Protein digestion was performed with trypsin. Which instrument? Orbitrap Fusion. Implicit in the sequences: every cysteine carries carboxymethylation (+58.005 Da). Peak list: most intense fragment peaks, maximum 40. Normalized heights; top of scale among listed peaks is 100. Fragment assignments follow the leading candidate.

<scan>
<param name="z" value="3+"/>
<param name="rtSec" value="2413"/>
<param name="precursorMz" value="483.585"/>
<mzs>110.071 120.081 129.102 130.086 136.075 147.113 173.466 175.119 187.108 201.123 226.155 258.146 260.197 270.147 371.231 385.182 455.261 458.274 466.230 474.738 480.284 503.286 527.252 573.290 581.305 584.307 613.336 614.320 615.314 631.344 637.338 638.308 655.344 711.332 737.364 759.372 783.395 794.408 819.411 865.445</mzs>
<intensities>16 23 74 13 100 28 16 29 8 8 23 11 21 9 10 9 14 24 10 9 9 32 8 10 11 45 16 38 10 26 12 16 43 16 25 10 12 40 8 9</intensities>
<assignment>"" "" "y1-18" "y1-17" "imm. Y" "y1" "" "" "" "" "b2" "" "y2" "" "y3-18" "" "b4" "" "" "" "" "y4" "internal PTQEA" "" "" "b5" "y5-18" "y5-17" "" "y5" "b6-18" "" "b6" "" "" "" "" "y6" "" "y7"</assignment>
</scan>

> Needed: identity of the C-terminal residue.
Lysine (K)

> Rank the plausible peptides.
KPTQEAYQNELK
Est. probability: 99%

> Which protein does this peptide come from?
FYVE, RhoGEF and PH domain-containing protein 6 (FGD6, Q6ZV73), residues 1142 to 1153.

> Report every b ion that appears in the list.
b2, b4, b5 and b6.

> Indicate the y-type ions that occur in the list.
y1, y2, y4, y5, y6 and y7.

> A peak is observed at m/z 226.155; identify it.
Identity of m/z 226.155: b2 - the first 2 residues (KP), charge 1+.